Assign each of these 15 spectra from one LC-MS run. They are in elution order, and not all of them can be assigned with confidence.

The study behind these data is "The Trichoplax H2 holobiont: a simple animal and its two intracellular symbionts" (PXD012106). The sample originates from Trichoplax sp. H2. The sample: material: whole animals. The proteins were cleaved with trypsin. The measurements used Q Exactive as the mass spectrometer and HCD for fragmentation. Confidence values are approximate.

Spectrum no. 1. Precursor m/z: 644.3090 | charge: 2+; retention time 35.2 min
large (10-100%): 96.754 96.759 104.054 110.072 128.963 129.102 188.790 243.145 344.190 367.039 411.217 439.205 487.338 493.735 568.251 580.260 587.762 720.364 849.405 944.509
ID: LGMHEDSTNRK
Est. probability: 90%
Modifications: none
Chemical formula: C51H86N18O19S
Backbone bonds with an ion: 4 of 10
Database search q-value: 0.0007
Neutral mass: 1286.603 Da
Fragment annotation: 104.054 -> Imm-M, 110.072 -> Imm-H, 129.102 -> y1-H2O+, 411.217 -> a4+, 439.205 -> b4+, 493.735 -> y8++, 568.251 -> b5+, 587.762 -> y10++, 720.364 -> y6+, 849.405 -> y7+

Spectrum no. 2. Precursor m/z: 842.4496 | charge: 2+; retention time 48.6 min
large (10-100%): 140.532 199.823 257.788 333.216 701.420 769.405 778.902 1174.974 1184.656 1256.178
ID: KNEQPEKEPGTLSVK
Est. probability: 90%
Modifications: none
Chemical formula: C72H122N20O26
Backbone bonds with an ion: 4 of 14
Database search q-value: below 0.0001
Neutral mass: 1682.885 Da
Fragment annotation: 333.216 -> y3+, 701.420 -> y7+, 769.405 -> b14++, 1184.656 -> y11+

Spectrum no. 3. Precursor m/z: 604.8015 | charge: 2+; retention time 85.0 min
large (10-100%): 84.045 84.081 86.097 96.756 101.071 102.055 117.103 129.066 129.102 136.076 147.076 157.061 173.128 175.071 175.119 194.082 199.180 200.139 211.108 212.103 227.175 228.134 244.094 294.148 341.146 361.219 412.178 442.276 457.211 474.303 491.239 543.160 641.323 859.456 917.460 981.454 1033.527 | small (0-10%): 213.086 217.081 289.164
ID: VQPNEAIYM[Oxidation]K
Est. probability: 90%
Modifications: oxidation on M9
Chemical formula: C53H85N13O17S
Backbone bonds with an ion: 3 of 9
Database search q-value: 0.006
Neutral mass: 1207.588 Da
Fragment annotation: 84.045 -> Imm-E-H2O, 84.081 -> Imm-K-NH3, 86.097 -> Imm-L/I, 101.071 -> Imm-Q, 102.055 -> Imm-E, 129.102 -> y1-H2O+, 136.076 -> Imm-Y, 200.139 -> a2+, 211.108 -> b2-NH3+, 228.134 -> b2+, 294.148 -> y2+, 341.146 -> internal PNE, 457.211 -> y3+, 491.239 -> y8++

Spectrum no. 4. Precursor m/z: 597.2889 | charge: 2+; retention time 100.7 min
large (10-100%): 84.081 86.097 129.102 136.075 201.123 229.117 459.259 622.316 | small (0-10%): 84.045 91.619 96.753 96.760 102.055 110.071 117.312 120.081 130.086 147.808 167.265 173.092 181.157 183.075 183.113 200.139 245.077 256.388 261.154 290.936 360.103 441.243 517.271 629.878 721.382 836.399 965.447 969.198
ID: IDEDVYPTGGK
Est. probability: 99%
Modifications: none
Chemical formula: C52H80N12O20
Backbone bonds with an ion: 6 of 10
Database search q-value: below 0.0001
Neutral mass: 1192.563 Da
Fragment annotation: 84.045 -> Imm-E-H2O, 84.081 -> Imm-K-NH3, 86.097 -> Imm-L/I, 102.055 -> Imm-E, 129.102 -> y1-H2O+, 130.086 -> y1-NH3+, 136.075 -> Imm-Y, 201.123 -> a2+, 229.117 -> b2+, 245.077 -> internal DE, 261.154 -> y3+, 360.103 -> internal DED, 441.243 -> y5-H2O+, 459.259 -> y5+, 622.316 -> y6+, 721.382 -> y7+, 836.399 -> y8+, 965.447 -> y9+

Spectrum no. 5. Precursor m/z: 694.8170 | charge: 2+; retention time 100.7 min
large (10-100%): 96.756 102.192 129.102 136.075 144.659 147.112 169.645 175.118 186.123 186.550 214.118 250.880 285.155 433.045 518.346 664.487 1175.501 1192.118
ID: NVAVDENEDDIR
Est. probability: 90%
Modifications: none
Chemical formula: C55H89N17O25
Backbone bonds with an ion: 3 of 11
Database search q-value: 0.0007
Neutral mass: 1387.619 Da
Fragment annotation: 175.118 -> y1+, 186.123 -> a2+, 214.118 -> b2+, 285.155 -> b3+, 1175.501 -> y10+

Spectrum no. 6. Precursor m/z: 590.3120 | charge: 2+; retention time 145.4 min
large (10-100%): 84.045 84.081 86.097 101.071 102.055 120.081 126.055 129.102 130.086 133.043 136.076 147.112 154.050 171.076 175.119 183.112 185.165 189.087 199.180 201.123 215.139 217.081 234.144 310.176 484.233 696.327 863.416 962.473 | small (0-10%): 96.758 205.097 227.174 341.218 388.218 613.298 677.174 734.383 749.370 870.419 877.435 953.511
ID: IGQFQMIQSK
Est. probability: 90%
Modifications: none
Chemical formula: C52H86N14O15S
Backbone bonds with an ion: 3 of 9
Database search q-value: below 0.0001
Neutral mass: 1178.609 Da
Fragment annotation: 84.045 -> Imm-Q-NH3, 84.081 -> Imm-K-NH3, 86.097 -> Imm-L/I, 101.071 -> Imm-Q, 120.081 -> Imm-F, 129.102 -> y1-H2O+, 130.086 -> y1-NH3+, 147.112 -> y1+, 234.144 -> y2+, 734.383 -> y6+

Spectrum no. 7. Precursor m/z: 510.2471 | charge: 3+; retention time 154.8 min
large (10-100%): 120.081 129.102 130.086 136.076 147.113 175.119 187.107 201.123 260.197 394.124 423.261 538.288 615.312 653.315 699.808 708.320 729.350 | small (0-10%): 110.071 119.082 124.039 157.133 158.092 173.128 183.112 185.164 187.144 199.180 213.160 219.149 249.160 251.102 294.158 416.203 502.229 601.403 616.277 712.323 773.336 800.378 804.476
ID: LDRTENFDDYLK
Est. probability: 99%
Modifications: none
Chemical formula: C67H101N17O24
Backbone bonds with an ion: 8 of 11
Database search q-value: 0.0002
Neutral mass: 1527.719 Da
Fragment annotation: 120.081 -> Imm-F, 129.102 -> y1-H2O+, 130.086 -> y1-NH3+, 136.076 -> Imm-Y, 147.113 -> y1+, 201.123 -> a2+, 260.197 -> y2+, 394.124 -> internal DDY, 423.261 -> y3+, 502.229 -> internal DRTE, 538.288 -> y4+, 615.312 -> b5+, 653.315 -> y5+, 699.808 -> y11-NH3++, 708.320 -> y11++, 712.323 -> b6-NH3+, 729.350 -> b6+, 800.378 -> y6+

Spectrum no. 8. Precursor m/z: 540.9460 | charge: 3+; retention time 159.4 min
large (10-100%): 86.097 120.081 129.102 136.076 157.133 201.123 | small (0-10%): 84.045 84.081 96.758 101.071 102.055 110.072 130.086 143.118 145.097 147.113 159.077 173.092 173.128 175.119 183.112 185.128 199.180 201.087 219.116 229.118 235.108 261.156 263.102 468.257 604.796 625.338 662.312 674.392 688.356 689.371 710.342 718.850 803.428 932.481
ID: AILDFEEEGTKVNR
Est. probability: 99%
Modifications: none
Chemical formula: C70H113N19O25
Backbone bonds with an ion: 7 of 13
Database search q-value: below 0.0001
Neutral mass: 1619.816 Da
Fragment annotation: 84.045 -> Imm-E-H2O, 84.081 -> Imm-K-NH3, 86.097 -> Imm-L/I, 102.055 -> Imm-E, 120.081 -> Imm-F, 157.133 -> a2+, 159.077 -> internal GT, 175.119 -> y1+, 185.128 -> b2+, 201.123 -> internal LD-CO, 229.118 -> internal LD, 235.108 -> internal DF-CO, 263.102 -> internal DF, 604.796 -> y10++, 662.312 -> y11++, 674.392 -> y6+, 710.342 -> y12-NH3++, 718.850 -> y12++, 803.428 -> y7+, 932.481 -> y8+

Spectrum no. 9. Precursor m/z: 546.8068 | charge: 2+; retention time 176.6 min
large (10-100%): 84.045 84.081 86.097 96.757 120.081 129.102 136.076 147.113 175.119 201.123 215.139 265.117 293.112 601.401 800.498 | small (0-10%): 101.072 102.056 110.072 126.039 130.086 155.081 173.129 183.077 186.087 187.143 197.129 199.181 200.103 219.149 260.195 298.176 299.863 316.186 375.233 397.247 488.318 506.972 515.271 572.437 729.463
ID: YEAQLISLR
Est. probability: 99%
Modifications: none
Chemical formula: C49H81N13O15
Backbone bonds with an ion: 6 of 8
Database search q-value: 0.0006
Neutral mass: 1091.599 Da
Fragment annotation: 84.045 -> Imm-E-H2O, 86.097 -> Imm-L/I, 101.072 -> Imm-Q, 102.056 -> Imm-E, 136.076 -> Imm-Y, 173.129 -> internal IS-CO, 175.119 -> y1+, 200.103 -> internal AQ, 201.123 -> internal IS, 265.117 -> a2+, 293.112 -> b2+, 375.233 -> y3+, 488.318 -> y4+, 601.401 -> y5+, 729.463 -> y6+, 800.498 -> y7+

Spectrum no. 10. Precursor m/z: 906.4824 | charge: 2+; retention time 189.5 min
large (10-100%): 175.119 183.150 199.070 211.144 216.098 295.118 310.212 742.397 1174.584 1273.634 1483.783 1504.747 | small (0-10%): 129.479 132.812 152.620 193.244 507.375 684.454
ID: SQIPIVSGANSNVQIER
Est. probability: 90%
Modifications: none
Chemical formula: C76H130N24O27
Backbone bonds with an ion: 4 of 16
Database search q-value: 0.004
Neutral mass: 1810.950 Da
Fragment annotation: 175.119 -> y1+, 183.150 -> internal IP-CO, 199.070 -> b2-NH3+, 211.144 -> internal IP, 216.098 -> b2+, 310.212 -> internal PIV, 742.397 -> y14++, 1174.584 -> y11+, 1483.783 -> y14+

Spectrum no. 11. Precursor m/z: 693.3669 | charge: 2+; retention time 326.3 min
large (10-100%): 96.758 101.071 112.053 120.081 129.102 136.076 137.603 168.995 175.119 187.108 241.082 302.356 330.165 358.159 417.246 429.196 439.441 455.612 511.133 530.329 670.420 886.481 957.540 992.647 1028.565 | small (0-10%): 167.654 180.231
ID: [Acetyl]-TDVAANLELLER
Est. probability: 90%
Modifications: acetylation on the N-terminus
Chemical formula: C59H100N16O22
Backbone bonds with an ion: 5 of 11
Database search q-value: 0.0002
Neutral mass: 1384.719 Da
Fragment annotation: 175.119 -> y1+, 241.082 -> b2-H2O+, 330.165 -> a3+, 358.159 -> b3+, 417.246 -> y3+, 429.196 -> b4+, 530.329 -> y4+, 957.540 -> y8+, 1028.565 -> y9+

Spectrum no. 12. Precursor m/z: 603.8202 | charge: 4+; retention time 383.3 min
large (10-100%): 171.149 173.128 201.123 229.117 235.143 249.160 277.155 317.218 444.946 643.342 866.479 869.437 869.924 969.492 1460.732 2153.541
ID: LYVVSLGQWEHTLKDPNDGIK
Est. probability: 90%
Modifications: none
Chemical formula: C110H170N28O33
Backbone bonds with an ion: 5 of 20
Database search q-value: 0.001
Neutral mass: 2411.252 Da
Fragment annotation: 173.128 -> internal SL-CO, 201.123 -> internal SL, 249.160 -> a2+, 277.155 -> b2+, 317.218 -> y3+, 643.342 -> y6+, 869.437 -> y15++, 969.492 -> y17++

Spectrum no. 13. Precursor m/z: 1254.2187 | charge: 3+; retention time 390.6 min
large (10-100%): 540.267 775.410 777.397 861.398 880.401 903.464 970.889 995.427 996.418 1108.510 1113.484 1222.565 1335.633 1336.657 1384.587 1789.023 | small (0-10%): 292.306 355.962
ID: MKEESDIM[Oxidation]EQM[Oxidation]YGSYIDETILNLDPNETYEK
Est. probability: 25%
Close rivals: M[Oxidation]KEESDIM[Oxidation]EQMYGSYIDETILNLDPNETYEK, probability 15%; M[Oxidation]KEESDIMEQM[Oxidation]YGSYIDETILNLDPNETYEK, probability 15%
The doubt is over which residue is modified.
Neutral mass: 3759.634 Da
Fragment annotation under the best match: 540.267 -> y4+, 880.401 -> y7+, 995.427 -> y8+, 1108.510 -> y9+, 1222.565 -> y10+, 1335.633 -> y11+

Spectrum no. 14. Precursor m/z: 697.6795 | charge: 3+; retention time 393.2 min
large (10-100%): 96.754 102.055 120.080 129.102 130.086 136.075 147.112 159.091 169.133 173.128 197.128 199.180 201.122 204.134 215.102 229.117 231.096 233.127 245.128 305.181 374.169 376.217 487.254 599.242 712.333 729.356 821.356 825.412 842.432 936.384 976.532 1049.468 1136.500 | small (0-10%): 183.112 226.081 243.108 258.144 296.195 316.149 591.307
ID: QNPFELLISLDDDNTATGK
Est. probability: 99%
Modifications: none
Chemical formula: C90H143N23O34
Backbone bonds with an ion: 12 of 18
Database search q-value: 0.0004
Neutral mass: 2090.017 Da
Fragment annotation: 102.055 -> Imm-E, 120.080 -> Imm-F, 129.102 -> y1-H2O+, 130.086 -> y1-NH3+, 147.112 -> y1+, 173.128 -> internal IS-CO, 183.112 -> internal IS-H2O, 201.122 -> internal IS, 204.134 -> y2+, 226.081 -> b2-NH3+, 229.117 -> internal LD, 243.108 -> b2+, 245.128 -> internal PF, 305.181 -> y3+, 316.149 -> internal SLD, 374.169 -> internal PFE, 376.217 -> y4+, 487.254 -> internal PFEL, 591.307 -> y6+, 599.242 -> b5-NH3+, 712.333 -> b6-NH3+, 729.356 -> b6+, 821.356 -> y8+, 825.412 -> b7-NH3+, 842.432 -> b7+, 936.384 -> y9+, 1049.468 -> y10+, 1136.500 -> y11+

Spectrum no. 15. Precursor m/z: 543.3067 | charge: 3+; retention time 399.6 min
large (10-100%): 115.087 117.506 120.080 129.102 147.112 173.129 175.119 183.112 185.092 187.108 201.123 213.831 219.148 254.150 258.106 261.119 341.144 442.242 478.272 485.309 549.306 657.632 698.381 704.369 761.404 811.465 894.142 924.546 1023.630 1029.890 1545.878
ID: ISAADFVLIVHDLSK
Est. probability: 90%
Modifications: none
Chemical formula: C75H122N18O22
Backbone bonds with an ion: 5 of 14
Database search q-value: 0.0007
Neutral mass: 1626.898 Da
Fragment annotation: 120.080 -> Imm-F, 129.102 -> y1-H2O+, 147.112 -> y1+, 173.129 -> a2+, 183.112 -> b2-H2O+, 201.123 -> b2+, 254.150 -> b3-H2O+, 258.106 -> internal AAD, 698.381 -> y6+, 811.465 -> y7+, 924.546 -> y8+